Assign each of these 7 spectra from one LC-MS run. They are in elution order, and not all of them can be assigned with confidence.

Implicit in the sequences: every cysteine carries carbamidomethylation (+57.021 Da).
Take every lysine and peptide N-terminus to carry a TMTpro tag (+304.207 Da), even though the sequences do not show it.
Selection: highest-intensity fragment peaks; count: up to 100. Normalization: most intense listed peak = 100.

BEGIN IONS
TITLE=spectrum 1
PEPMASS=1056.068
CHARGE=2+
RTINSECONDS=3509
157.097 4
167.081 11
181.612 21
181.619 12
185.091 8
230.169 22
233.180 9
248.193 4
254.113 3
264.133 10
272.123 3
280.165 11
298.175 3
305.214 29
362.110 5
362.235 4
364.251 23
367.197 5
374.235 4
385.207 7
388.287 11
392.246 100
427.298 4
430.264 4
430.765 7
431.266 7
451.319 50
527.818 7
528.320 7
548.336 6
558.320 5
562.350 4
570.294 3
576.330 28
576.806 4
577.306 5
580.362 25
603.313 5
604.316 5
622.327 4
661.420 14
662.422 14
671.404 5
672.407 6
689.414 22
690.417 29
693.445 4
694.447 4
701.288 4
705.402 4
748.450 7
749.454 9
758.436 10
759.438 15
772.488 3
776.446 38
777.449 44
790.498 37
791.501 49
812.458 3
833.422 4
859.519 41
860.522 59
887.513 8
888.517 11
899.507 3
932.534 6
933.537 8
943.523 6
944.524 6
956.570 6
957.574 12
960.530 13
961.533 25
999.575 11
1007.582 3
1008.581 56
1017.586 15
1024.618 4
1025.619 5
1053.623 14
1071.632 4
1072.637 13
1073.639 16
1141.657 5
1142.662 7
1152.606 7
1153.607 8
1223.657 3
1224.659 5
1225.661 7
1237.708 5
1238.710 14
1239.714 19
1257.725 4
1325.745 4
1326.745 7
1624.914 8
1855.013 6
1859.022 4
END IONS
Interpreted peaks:
internal SPS-H2O: 254.113
internal SPS: 272.123
internal PSL-H2O: 280.165
internal PSL: 298.175
tag ion: 305.214
internal PPS(+79.97): 362.110
a1: 364.251
internal PSLS: 385.207
b1: 392.246
y1: 451.319
a3: 548.336
b3-H2O: 558.320
y2-H2O: 562.350
b3: 576.330
y2: 580.362
a4: 661.420
b4-H2O: 671.404
b4: 689.414
y3: 693.445
internal PPS(+79.97)PLE: 701.288
a5: 748.450
b5-H2O: 758.436
y4-H2O: 772.488
b5: 776.446
y4: 790.498
y5-H3PO4: 859.519
a7: 932.534
y6-H3PO4: 956.570
b7: 960.530
y7-H3PO4: 1053.623
b10-H3PO4: 1223.657
y9-H3PO4: 1237.708
Proposed sequence: SPSLSPSPPS(+79.97)PLEK, almost certain, 99%
Modified residues: phosphorylation on S10 | Molecular formula: C79[13C]14H154N17[15N]4O31P | Protein: Microtubule-associated protein 1B (MAP1B, P46821)

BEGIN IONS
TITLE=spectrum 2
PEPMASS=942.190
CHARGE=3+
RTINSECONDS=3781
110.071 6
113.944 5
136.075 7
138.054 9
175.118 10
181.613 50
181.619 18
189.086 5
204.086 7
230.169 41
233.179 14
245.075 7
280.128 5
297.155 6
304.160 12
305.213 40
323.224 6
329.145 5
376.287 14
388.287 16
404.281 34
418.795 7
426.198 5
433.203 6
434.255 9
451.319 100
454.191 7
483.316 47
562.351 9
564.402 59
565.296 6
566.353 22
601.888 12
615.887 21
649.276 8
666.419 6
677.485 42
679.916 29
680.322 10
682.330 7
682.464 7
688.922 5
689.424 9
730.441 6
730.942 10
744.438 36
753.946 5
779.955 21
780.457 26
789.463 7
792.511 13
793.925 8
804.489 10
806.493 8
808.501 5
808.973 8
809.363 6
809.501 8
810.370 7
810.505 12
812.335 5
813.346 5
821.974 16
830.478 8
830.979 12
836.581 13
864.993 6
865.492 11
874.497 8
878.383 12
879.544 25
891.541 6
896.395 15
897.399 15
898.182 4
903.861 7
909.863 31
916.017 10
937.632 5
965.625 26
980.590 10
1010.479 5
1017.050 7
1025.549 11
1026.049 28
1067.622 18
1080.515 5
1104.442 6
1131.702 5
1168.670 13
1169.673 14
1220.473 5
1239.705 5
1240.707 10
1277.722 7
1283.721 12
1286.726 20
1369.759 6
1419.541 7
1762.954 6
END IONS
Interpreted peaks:
internal TS: 189.086
tag ion: 305.213
internal QEA: 329.145
a1: 376.287
b1: 404.281
b2++: 418.795
y1: 451.319
b3++: 483.316
internal KE: 562.351
y2: 564.402
b5-H3PO4++: 566.353
b6-H3PO4++: 615.887
y3: 677.485
b7-H3PO4++: 679.916
b8-H3PO4++: 744.438
b9-H3PO4++: 779.955
b9-H3PO4++ isotope: 780.457
y4: 792.511
b10-H3PO4++: 830.478
b10-H3PO4++ isotope: 830.979
b2: 836.581
y5: 879.544
a3: 937.632
b3: 965.625
y6: 980.590
b14-H3PO4++: 1025.549
b14-H3PO4++ isotope: 1026.049
y7: 1067.622
b5-H3PO4: 1131.702
y8: 1168.670
y8 isotope: 1169.673
y9: 1239.705
Proposed sequence: VKEPS(+79.97)VQEATSTSDILK, almost certain, 99%
Modified residues: phosphorylation on S5 | Molecular formula: C102[13C]21H210N23[15N]6O42P | Protein: Serine/arginine repetitive matrix protein 1 (SRRM1, Q8IYB3)

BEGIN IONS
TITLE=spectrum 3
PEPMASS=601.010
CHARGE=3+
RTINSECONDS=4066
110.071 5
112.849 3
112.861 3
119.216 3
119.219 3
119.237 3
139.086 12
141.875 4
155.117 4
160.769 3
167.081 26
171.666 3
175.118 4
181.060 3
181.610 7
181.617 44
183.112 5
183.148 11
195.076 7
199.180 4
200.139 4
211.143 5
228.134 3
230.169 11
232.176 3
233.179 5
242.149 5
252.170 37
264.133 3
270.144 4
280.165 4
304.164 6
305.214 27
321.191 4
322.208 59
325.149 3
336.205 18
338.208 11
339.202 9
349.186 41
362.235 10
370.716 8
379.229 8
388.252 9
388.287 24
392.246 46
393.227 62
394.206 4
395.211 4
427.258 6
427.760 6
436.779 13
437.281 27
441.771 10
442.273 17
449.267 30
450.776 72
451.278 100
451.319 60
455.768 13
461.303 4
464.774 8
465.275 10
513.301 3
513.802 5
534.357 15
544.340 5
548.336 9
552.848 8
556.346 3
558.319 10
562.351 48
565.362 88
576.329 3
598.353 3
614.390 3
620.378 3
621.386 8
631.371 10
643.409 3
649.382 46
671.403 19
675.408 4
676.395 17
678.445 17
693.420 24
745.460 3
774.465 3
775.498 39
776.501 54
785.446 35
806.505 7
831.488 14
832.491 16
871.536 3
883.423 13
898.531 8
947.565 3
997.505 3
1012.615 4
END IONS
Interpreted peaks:
tag ion: 305.214
b1: 362.235
y4++: 388.252
y5++: 436.779
b2: 449.267
y1: 451.319
a3: 534.357
b3-H2O: 544.340
y2-NH3: 548.336
b3: 562.351
y2: 565.362
a4: 621.386
b4-H2O: 631.371
b4: 649.382
y10-H3PO4++: 671.403
y3: 678.445
y4: 775.498
b6-H3PO4: 831.488
Proposed sequence: GSLSLS(+79.97)PPLNK, almost certain, 99%
Modified residues: phosphorylation on S6 | Molecular formula: C65[13C]14H136N15[15N]4O25P | Protein: Intraflagellar transport protein 22 homolog (IFT22, Q9H7X7)

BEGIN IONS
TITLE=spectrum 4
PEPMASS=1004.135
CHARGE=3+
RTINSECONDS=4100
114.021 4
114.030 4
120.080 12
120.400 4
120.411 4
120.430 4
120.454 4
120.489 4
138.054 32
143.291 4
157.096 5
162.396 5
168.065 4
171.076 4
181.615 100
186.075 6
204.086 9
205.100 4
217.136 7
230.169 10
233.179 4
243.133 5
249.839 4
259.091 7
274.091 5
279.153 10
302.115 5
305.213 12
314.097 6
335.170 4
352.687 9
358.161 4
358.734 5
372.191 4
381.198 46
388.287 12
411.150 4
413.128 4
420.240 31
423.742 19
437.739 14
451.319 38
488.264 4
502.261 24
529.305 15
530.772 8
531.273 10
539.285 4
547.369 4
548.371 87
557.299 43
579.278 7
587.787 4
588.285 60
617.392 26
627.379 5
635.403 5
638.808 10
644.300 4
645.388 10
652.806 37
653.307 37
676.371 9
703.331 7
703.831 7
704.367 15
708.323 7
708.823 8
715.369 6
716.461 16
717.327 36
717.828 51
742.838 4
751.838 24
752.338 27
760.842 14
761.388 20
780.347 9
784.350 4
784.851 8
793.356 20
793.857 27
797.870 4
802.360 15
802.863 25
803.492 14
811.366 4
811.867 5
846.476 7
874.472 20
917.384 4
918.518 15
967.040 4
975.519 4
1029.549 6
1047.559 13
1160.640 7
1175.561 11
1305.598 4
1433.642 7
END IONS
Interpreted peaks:
imm. F: 120.080
internal LE: 243.133
internal EE: 259.091
b2++: 279.153
tag ion: 305.213
b3++: 352.687
internal LED: 358.161
y4-H3PO4++: 358.734
b4-H2O++: 372.191
b4++: 381.198
b1: 420.240
b5++: 437.739
y1: 451.319
b6++: 502.261
a2: 529.305
b7++: 530.772
b7++ isotope: 531.273
b2-H2O: 539.285
y2: 548.371
b2: 557.299
b8-H2O++: 579.278
b8++: 588.285
y3-H3PO4: 617.392
b9++: 652.806
b9++ isotope: 653.307
a3: 676.371
b3: 704.367
b10-H2O++: 708.323
b10-H2O++ isotope: 708.823
y3: 715.369
y4-H3PO4: 716.461
b10++: 717.327
b10++ isotope: 717.828
b11-H2O++: 751.838
b11-H2O++ isotope: 752.338
b11++: 760.842
b4: 761.388
b12-H2O++: 802.360
b12-H2O++ isotope: 802.863
y5-H3PO4: 803.492
b12++: 811.366
b12++ isotope: 811.867
a5: 846.476
b5: 874.472
y6-H3PO4: 918.518
y7-H3PO4: 1047.559
y8-H3PO4: 1160.640
b8: 1175.561
b10: 1433.642
Proposed sequence: DHFGLEGDEESTMLEDSVS(+79.97)PK, almost certain, 99%
Modified residues: phosphorylation on S19 | Molecular formula: C113[13C]14H199N26[15N]4O49PS | Protein: Talin-1 (TLN1, Q9Y490)

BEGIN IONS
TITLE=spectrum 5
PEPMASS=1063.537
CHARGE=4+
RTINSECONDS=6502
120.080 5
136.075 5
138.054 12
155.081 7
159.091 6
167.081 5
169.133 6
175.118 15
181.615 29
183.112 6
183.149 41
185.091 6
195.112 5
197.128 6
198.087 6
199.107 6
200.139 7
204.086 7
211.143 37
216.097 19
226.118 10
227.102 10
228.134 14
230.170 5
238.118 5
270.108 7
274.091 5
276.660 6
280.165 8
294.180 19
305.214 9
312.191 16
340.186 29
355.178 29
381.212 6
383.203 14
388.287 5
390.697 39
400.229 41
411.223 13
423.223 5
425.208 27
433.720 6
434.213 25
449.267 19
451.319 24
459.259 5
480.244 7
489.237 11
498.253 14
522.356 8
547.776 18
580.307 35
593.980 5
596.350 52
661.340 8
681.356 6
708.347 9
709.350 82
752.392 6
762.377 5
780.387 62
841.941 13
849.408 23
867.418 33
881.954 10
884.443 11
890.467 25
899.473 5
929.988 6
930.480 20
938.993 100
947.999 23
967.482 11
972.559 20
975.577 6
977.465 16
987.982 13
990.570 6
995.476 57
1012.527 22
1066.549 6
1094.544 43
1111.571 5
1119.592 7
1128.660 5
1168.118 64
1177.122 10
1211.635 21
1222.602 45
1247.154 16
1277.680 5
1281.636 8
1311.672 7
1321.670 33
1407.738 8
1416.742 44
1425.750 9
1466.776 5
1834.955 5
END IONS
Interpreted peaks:
imm. F: 120.080
internal PG: 155.081
internal SP-H2O: 167.081
internal VP-CO: 169.133
y1: 175.118
internal PL-CO: 183.149
internal SP: 185.091
internal PP: 195.112
internal VP: 197.128
internal SQ-H2O: 198.087
internal PE-CO: 199.107
internal QV-CO: 200.139
internal PL: 211.143
internal SQ: 216.097
internal PGA: 226.118
internal PE: 227.102
internal QV: 228.134
internal PVP: 294.180
tag ion: 305.214
internal PIT: 312.191
internal PLE: 340.186
y4-NH3: 383.203
y4: 400.229
internal PLEA: 411.223
b2: 449.267
internal PITF: 459.259
internal PLEAS: 498.253
b3: 580.307
y6: 596.350
a4: 681.356
b4: 709.350
a5: 752.392
b5: 780.387
y16-H3PO4++: 841.941
b6-H2O: 849.408
b6: 867.418
y17-H3PO4++: 890.467
y18-H3PO4++: 938.993
a7: 967.482
y10-H3PO4: 972.559
b7-H2O: 977.465
y18++: 987.982
b7: 995.476
y19-H3PO4++: 1012.527
a8: 1066.549
b8: 1094.544
y21-H3PO4++: 1119.592
y11-H3PO4: 1128.660
y22-H3PO4++: 1168.118
y23-H3PO4++: 1211.635
b9: 1222.602
y24-H3PO4++: 1247.154
y25-H3PO4++: 1311.672
b10: 1321.670
y27-H3PO4++: 1416.742
Proposed sequence: GSMEASQVQVPLEASPITFPPPCAPERPPIS(+79.97)PVPGAR, almost certain, 99%
Modified residues: phosphorylation on S31 | Molecular formula: C179[13C]7H298N47[15N]2O58PS2

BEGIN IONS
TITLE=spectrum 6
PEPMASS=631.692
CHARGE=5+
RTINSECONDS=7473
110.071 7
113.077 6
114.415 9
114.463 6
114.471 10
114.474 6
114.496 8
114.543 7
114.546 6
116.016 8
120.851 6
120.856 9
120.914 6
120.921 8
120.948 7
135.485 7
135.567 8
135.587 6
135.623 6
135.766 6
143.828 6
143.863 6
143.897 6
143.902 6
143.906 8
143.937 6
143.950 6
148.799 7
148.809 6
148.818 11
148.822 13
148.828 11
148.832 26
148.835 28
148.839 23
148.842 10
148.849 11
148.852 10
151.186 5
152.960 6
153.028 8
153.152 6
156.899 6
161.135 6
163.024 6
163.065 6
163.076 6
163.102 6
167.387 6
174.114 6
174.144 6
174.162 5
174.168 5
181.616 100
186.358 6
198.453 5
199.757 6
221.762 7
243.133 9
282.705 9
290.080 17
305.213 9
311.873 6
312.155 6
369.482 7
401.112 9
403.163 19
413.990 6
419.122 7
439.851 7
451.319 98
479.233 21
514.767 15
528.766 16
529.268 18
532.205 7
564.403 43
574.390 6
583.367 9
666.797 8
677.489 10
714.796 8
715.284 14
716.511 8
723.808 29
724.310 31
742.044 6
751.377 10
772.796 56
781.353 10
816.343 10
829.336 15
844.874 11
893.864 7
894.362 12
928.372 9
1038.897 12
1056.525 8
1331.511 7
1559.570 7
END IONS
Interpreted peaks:
imm. H: 110.071
y2++: 282.705
tag ion: 305.213
internal ECE-H2O: 401.112
internal IEC: 403.163
internal ECE: 419.122
y1: 451.319
b6-H3PO4++: 479.233
b7-H3PO4++: 528.766
b7-H3PO4++ isotope: 529.268
internal IECE: 532.205
y2: 564.403
y3: 677.489
b9++: 715.284
b10-H3PO4++: 723.808
b10-H3PO4++ isotope: 724.310
b4: 751.377
b10++: 772.796
b11++: 829.336
b12-H3PO4++: 844.874
b12++: 893.864
b12++ isotope: 894.362
b7-H3PO4: 1056.525
Proposed sequence: ETESHS(+79.97)VCDDIECELECLLK, more likely than not, 80%; or ETES(+79.97)HSVCDDIECELECLLK, less likely, 10%; or ET(+79.97)ESHSVCDDIECELECLLK, less likely, 5%
Same sequence; the site is what is uncertain.
Protein: Centrosomal protein CEP57L1 (CEP57L1, Q8IYX8)

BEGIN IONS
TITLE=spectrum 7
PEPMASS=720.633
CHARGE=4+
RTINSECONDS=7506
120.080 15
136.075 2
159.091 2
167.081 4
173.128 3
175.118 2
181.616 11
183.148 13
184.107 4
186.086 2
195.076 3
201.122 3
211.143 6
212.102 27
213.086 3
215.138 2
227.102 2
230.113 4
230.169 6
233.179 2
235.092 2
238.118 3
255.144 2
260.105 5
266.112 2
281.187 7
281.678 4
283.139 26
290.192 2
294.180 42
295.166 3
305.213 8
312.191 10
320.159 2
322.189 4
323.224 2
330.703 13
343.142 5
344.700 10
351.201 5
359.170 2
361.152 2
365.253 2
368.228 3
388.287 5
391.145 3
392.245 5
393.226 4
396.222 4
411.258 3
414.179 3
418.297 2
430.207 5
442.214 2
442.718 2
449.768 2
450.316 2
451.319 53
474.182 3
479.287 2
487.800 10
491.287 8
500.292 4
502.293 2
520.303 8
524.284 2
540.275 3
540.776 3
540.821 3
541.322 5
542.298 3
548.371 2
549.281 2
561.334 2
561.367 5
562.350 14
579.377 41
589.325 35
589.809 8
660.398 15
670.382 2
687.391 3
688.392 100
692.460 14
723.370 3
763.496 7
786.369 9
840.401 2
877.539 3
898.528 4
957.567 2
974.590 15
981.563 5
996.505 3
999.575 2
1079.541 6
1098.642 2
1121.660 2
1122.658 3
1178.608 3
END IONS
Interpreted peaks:
imm. F: 120.080
internal TV-CO: 173.128
internal PL-CO: 183.148
internal PN-CO: 184.107
internal NA: 186.086
internal TV: 201.122
internal PL: 211.143
internal PN: 212.102
internal LT: 215.138
internal QT: 230.113
internal MQ: 260.105
y2-NH3++: 281.678
internal PNA: 283.139
y2++: 290.192
internal PLT-H2O: 294.180
tag ion: 305.213
internal PLT: 312.191
internal TAF: 320.159
internal MQT-H2O: 343.142
internal FPN: 359.170
internal MQT: 361.152
internal MMQ: 391.145
b1: 392.245
internal PNAL: 396.222
internal VPLT: 411.258
internal AFPN: 430.207
y1: 451.319
y6-NH3++: 479.287
y6++: 487.800
b2-H2O: 502.293
b2: 520.303
internal PNALQ: 524.284
internal PLTVM: 542.298
y7++: 561.334
y2-H2O: 561.367
y2-NH3: 562.350
y2: 579.377
b3-H3PO4: 589.325
b4-H3PO4: 688.392
y3: 692.460
y4: 763.496
b4: 786.369
y5: 877.539
b6-H3PO4: 898.528
y6-NH3: 957.567
y6: 974.590
b6: 996.505
b7-H3PO4: 999.575
b7-H2O: 1079.541
b8-H3PO4: 1098.642
y7: 1121.660
y7 isotope: 1122.658
b8-H2O: 1178.608
Proposed sequence: SQS(+79.97)VPLTVMMQTAFPNALQK, almost certain, 99%
Modified residues: phosphorylation on S3 | Molecular formula: C112[13C]14H210N27[15N]4O38PS2 | Protein: DNA-binding protein RFX7 (RFX7, Q2KHR2)

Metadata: The sample is from Homo sapiens. Experimental condition: strain: RPE1; material: cells; tmt mix: wild type and Cdh1 mutant, barasertib and untreated. Proteins were cut into peptides with trypsin. Fragmentation was carried out by HCD, with Orbitrap Eclipse as the instrument.